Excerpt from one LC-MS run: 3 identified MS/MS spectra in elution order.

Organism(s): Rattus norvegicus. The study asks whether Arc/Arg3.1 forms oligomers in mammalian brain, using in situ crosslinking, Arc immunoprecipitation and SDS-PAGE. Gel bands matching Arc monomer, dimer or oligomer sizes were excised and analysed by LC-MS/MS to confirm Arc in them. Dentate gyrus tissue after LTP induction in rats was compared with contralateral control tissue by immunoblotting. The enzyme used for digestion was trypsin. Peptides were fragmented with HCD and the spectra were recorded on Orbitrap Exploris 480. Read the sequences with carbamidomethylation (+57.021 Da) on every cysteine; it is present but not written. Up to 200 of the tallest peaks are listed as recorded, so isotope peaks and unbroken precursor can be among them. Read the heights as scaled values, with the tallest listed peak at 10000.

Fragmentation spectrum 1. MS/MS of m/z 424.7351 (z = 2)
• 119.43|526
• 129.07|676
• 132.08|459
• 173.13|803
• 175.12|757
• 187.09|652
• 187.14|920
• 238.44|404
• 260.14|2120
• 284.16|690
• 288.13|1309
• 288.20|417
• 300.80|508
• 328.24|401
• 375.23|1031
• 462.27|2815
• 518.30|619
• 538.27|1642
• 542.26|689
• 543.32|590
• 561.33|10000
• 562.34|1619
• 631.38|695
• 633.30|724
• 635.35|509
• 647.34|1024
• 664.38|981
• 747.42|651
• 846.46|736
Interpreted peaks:
175.12 y1 +R
375.23 y3 +TV
462.27 y4 +S
561.33 y5 +V
747.42 y6 +W
288.13 b2 +TW
543.32 y5-H2O
260.14 a2
562.34 y5 13C
Candidate sequences:
  TWVSTVR - 99%
Mods: none
Formula: C38H61N11O11
Explained intensity: 60%
Taxon: Rattus norvegicus

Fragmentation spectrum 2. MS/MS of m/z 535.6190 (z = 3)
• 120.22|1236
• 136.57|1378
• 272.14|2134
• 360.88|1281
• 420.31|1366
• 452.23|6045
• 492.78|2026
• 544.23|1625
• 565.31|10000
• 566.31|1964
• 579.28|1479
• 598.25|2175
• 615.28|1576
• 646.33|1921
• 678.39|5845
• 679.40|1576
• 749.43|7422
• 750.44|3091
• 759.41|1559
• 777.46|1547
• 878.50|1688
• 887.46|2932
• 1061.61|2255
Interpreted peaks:
452.23 y3 +YNR
565.31 y4 +L
678.39 y5 +I
749.43 y6 +A
1061.61 y9 +ALQ
544.23 b6
615.28 b7 +A
272.14 y2-NH3
598.25 b7-NH3
566.31 y4 13C
679.40 y5 13C
750.44 y6 13C
Candidate sequences:
  ADANTAALQAILYNR - 90%
Mods: none
Formula: C69H113N21O23
Explained intensity: 71%

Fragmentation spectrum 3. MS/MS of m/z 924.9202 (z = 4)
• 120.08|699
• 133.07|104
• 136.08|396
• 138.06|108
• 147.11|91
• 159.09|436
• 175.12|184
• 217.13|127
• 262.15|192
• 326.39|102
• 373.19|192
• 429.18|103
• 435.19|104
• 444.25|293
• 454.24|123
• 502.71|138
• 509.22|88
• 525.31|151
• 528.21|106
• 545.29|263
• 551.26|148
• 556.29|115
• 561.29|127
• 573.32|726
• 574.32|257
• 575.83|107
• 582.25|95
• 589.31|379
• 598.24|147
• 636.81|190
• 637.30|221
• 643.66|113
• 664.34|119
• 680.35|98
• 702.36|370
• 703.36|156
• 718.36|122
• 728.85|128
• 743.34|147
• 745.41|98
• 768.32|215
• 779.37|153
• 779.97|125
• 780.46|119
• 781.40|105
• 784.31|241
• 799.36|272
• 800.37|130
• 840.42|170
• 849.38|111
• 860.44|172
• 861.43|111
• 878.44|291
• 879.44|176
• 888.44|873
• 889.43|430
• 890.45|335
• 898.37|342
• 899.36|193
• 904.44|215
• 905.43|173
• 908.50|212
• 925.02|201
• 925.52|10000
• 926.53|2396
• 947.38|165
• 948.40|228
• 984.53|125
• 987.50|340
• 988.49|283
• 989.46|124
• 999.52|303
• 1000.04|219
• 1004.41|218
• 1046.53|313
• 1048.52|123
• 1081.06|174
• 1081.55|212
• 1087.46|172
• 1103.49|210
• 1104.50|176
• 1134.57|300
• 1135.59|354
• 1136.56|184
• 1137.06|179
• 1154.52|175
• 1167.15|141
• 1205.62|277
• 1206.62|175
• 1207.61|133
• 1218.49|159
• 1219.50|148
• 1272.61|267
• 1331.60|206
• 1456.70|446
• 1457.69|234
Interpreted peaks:
175.12 y1 +R
573.32 y5
702.36 y6 +E
888.44 y7 +W
987.50 y8 +V
1134.57 y9 +F
1205.62 y10 +A
598.24 b6
784.31 b7 +W
947.38 b8 +Y
1004.41 b9 +G
502.71 b9²⁺
1103.49 b10 +V
1218.49 b11 +D
1331.60 b12 +I
556.29 y5-NH3
435.19 internal YGVD
120.08 Imm-F
136.08 Imm-Y
159.09 Imm-W
574.32 y5 13C
703.36 y6 13C
889.43 y7 13C
890.45 y7 13C2
1104.50 b10 13C
1135.59 y9 13C
1206.62 y10 13C
1219.50 b11 13C
Candidate sequences:
  HAQGGM(ox)WYGVDINNEDIADNFQAFVWEPAMVR - 90%
Mods: oxidation on M6
Formula: C165H234N44O50S2
Explained intensity: 26%
Taxon: Rattus norvegicus